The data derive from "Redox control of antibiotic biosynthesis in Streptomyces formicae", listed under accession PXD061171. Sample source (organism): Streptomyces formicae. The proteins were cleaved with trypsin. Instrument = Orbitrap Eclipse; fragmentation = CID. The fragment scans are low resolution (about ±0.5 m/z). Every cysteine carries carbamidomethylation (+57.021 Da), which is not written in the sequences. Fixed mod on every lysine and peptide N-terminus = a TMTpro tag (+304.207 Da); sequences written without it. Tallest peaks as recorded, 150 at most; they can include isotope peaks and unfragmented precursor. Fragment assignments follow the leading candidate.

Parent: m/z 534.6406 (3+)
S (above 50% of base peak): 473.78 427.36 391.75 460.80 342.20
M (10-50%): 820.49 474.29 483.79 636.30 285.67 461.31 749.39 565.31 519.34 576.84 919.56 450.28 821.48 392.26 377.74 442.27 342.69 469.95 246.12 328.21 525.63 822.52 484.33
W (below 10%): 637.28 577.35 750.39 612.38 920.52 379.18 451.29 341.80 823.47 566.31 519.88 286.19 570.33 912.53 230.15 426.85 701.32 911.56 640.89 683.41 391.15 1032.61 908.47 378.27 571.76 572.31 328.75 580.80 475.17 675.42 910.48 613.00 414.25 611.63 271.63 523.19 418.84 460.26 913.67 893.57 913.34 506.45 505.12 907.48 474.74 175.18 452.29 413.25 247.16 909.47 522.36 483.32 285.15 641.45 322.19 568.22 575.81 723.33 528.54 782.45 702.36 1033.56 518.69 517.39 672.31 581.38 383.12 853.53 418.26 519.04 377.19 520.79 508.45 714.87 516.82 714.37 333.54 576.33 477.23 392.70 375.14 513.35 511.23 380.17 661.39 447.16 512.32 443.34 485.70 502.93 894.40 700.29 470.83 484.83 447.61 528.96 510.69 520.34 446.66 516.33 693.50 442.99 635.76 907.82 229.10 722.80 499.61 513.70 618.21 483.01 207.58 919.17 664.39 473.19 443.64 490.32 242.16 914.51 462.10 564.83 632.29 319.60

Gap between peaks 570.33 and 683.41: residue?
The two peaks differ by 113.08; this matches leucine or isoleucine (L/I), residue mass 113.08.

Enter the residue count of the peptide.
12 residues long.

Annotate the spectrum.
379.18 -> y3 +GFR | 450.28 -> y4 +A | 565.31 -> y5 +D | 636.30 -> y6 +A | 749.39 -> y7 +L | 820.49 -> y8 +A | 919.56 -> y9 +V | 1032.61 -> y10 +L | 580.80 -> y11++ +Q | 442.27 -> b1 +H | 570.33 -> b2 +Q | 285.67 -> b2++ | 683.41 -> b3 +L | 342.20 -> b3++ | 391.75 -> b4++ +V | 427.36 -> b5++ +A | 483.79 -> b6++ +L | 519.34 -> b7++ +A | 576.84 -> b8++ +D | 612.38 -> b9++ +A | 640.89 -> b10++ +G | 414.25 -> a1 | 380.17 -> y3 isotope | 566.31 -> y5 isotope | 637.28 -> y6 isotope | 750.39 -> y7 isotope | 821.48 -> y8 isotope | 920.52 -> y9 isotope | 1033.56 -> y10 isotope

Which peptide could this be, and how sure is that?
HQLVALADAGFR [very high, 99%]

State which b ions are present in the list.
b1, b2, b3, b4, b5, b6, b7, b8, b9 and b10.

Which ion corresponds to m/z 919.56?
The peak at m/z 919.56 is the ion y9, which here means the last 9 residues (VALADAGFR), charge 1+.